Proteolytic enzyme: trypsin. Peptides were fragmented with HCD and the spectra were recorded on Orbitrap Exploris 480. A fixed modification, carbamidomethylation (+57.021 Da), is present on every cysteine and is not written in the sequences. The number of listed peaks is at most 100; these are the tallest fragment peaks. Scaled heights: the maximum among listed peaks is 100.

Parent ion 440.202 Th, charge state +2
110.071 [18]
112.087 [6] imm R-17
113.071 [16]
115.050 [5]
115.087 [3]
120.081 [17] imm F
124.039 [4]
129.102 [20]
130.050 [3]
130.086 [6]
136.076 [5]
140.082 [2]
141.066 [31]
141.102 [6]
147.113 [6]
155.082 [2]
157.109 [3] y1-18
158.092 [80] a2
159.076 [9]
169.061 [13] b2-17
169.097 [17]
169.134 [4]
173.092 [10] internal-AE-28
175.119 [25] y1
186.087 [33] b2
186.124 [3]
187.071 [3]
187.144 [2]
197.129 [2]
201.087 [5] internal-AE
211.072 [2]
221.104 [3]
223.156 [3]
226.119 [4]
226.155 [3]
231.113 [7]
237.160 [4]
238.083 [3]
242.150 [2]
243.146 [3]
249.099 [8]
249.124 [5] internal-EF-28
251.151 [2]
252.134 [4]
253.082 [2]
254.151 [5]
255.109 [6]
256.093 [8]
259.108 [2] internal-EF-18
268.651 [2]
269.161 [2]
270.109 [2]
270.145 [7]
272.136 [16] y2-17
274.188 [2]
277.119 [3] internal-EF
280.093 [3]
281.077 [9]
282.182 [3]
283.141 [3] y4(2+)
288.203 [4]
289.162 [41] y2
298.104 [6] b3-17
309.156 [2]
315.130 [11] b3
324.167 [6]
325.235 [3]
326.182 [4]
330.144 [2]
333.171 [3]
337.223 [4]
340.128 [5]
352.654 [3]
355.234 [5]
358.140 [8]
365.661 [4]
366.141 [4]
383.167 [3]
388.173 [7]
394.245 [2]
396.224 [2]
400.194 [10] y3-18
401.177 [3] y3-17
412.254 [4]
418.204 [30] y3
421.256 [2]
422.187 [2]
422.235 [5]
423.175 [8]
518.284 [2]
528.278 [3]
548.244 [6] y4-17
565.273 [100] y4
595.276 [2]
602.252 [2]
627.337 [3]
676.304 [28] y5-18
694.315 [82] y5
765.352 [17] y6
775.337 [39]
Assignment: NAEFENR
Certainty: very high
Mods: none
Intensity explained: 57%
Backbone bonds with an ion: 6 of 6
Order taken from the database: none